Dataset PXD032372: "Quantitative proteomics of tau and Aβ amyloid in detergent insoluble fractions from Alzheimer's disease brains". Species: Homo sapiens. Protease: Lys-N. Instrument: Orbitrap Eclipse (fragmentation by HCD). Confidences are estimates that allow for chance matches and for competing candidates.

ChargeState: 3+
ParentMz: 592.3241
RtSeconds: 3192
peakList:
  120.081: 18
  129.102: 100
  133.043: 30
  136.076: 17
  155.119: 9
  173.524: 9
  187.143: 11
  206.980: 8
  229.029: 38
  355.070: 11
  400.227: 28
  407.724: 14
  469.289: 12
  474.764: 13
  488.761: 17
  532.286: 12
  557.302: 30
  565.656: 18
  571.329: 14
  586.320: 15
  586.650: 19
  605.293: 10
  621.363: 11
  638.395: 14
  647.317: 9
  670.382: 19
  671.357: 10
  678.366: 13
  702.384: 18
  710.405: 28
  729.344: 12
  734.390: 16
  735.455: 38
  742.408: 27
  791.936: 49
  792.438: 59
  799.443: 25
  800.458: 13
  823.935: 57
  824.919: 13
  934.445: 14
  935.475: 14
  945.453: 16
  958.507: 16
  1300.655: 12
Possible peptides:
#1 KYQDRLATPGLM(+15.99)IRP (90%)
Calculated monoisotopic mass: 1773.9560 Da | Mass error: -3.1 ppm | Bond coverage: 6 of 14 | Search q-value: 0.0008 | From protein: Sodium/potassium-transporting ATPase subunit beta-2 (ATP1B2, P14415) | Protein positions: 72-86 | Organism: Homo sapiens | Residues whose order the peaks leave open: D4-T8, G10-L11, M12-P15
Peak labels:
  532.286 y4
  702.384 y6
  799.443 y7
  400.227 y7^2
  678.366 y12^2
  742.408 y13^2
  823.935 y14^2
  488.761 b8^2
  638.395 y6-64
  710.405 y13-64^2
  791.936 y14-64^2
  958.507 b8-18
  586.320 parent-18^3
  586.650 parent-17^3
  136.076 imm Y
  792.438 y14-64^2 iso1